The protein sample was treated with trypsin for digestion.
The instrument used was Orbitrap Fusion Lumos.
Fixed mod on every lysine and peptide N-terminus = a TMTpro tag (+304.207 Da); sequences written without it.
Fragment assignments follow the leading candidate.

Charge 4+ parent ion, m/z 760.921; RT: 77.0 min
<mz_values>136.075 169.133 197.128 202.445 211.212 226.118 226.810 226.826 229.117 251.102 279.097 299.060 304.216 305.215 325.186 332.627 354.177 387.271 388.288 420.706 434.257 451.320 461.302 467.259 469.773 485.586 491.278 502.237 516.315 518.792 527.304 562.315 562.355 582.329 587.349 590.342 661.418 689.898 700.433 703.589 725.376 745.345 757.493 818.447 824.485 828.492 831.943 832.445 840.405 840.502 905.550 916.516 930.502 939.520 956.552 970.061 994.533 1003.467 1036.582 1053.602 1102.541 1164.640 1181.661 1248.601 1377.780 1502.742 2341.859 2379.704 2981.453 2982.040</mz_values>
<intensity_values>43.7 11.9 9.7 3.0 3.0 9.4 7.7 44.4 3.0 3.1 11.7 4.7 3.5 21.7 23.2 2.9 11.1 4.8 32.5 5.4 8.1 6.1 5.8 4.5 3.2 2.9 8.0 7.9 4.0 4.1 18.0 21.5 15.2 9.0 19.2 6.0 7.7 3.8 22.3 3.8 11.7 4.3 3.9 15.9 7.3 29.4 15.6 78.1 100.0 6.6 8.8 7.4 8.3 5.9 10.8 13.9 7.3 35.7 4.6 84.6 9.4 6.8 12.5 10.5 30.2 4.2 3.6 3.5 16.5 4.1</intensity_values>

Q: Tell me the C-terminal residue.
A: Arginine (R)

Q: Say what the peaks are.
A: 387.271: y_3+, 516.315: y_4+, 587.349: y_5+, 700.433: y_6+, 828.492: y_7+, 956.552: y_8+, 1053.602: y_9+, 527.304: y_9++, 1181.661: y_10+, 1377.780: y_12+, 905.550: y_13++, 970.061: y_14++, 434.257: b_1+, 491.278: b_2+, 562.315: b_3+, 725.376: b_4+, 840.405: b_5+, 1003.467: b_6+, 1102.541: b_7+, 832.445: b_9++, 930.502: b_11++, 994.533: b_12++, 939.520: y_8-NH3+, 469.773: y_8-H2O++, 1036.582: y_9-NH3+, 518.792: y_9-NH3++, 1164.640: y_10-NH3+, 582.329: y_10-H2O++, 169.133: internal PV-CO, 197.128: internal PV, 226.118: internal QP, 229.117: internal VE, 251.102: internal YD-CO, 279.097: internal YD, 325.186: internal PVQ, 354.177: internal QPQ, 467.259: internal PQQL, 562.355: internal EK, 661.418: internal VEK, 824.485: internal YVEK, 136.075: imm Y, 305.215: whole tag

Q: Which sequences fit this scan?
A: EGAYDYVEKPVQPQQLAEIVR 99%

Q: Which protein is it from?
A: Acetoacetate metabolism regulatory protein atoC (atoC, Q6MMW8), residues 101 to 121.

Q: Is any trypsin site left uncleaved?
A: None.

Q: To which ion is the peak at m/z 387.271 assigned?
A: The identity of the m/z 387.271 peak is y_3+: the last 3 residues (IVR), charge 1+.

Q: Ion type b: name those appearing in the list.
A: b1, b2, b3, b4, b5, b6, b7, b9, b11 and b12.